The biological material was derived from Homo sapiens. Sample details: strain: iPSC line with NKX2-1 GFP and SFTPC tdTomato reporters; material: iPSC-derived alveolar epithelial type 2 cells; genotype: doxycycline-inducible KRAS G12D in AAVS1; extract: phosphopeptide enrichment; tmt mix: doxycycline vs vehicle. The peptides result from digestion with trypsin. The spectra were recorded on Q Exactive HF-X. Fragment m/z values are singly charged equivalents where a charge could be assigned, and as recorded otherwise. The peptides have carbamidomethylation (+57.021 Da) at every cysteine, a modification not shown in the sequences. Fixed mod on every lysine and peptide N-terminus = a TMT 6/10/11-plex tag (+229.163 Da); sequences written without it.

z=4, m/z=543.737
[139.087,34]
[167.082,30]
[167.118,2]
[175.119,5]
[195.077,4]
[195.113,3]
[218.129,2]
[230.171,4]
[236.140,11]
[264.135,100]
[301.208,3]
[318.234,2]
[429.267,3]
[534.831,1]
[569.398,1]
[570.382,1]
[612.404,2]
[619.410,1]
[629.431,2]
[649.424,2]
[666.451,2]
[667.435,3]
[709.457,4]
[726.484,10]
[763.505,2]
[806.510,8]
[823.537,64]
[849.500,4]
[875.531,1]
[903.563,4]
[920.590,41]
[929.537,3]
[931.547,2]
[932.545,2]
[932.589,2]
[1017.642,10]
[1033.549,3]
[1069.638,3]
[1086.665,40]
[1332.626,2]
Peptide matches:
1. AQTNDS[Phospho]DS[Phospho]DTESKR (weak, 45%)
2. AQT[Phospho]NDSDS[Phospho]DTESKR (very weak, 30%)
3. AQT[Phospho]NDS[Phospho]DSDTESKR (very weak, 10%)
Localization is not certain.
From protein: Chromodomain-helicase-DNA-binding protein 2 (CHD2, O14647) | Residues: 1080-1093 | Measured neutral mass: 2170.919 Da
Peak assignments for the first candidate: [(175.119, "y1"), (230.171, "intact tag"), (301.208, "b1"), (429.267, "b2"), (619.410, "y3"), (849.500, "y5"), (1033.549, "y7-H3PO4")]